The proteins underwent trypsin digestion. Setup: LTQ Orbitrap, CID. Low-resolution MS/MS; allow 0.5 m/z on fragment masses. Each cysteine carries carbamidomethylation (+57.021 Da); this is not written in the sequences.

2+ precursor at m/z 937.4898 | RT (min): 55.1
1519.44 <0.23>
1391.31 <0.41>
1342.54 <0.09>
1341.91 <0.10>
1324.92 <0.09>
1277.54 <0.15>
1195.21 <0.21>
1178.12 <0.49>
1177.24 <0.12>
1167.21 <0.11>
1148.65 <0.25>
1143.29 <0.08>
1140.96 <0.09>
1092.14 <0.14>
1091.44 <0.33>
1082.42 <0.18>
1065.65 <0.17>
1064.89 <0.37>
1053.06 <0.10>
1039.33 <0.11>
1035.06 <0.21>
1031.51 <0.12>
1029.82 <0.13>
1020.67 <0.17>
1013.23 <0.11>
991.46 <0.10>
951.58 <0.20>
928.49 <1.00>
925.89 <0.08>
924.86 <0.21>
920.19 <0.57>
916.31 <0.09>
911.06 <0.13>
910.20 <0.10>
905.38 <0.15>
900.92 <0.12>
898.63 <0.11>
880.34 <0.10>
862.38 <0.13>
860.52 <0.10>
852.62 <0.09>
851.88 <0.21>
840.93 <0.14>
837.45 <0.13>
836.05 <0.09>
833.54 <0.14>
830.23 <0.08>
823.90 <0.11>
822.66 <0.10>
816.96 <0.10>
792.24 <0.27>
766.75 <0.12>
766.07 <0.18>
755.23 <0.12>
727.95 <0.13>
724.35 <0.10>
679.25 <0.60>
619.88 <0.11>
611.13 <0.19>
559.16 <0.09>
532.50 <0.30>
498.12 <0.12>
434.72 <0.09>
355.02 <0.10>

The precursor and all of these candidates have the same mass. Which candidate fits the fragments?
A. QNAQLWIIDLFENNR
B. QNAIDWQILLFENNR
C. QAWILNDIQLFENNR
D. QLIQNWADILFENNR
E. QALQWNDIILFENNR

(D)

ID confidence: strong, 90%
Assigned peaks:
679.25 → y5
792.24 → y6
905.38 → y7
1091.44 → y9
1277.54 → y10
1391.31 → y11
1519.44 → y12
816.96 → y13²⁺
355.02 → b3
1082.42 → b9
1342.54 → b11
755.23 → a6
928.49 → parent-H2O²⁺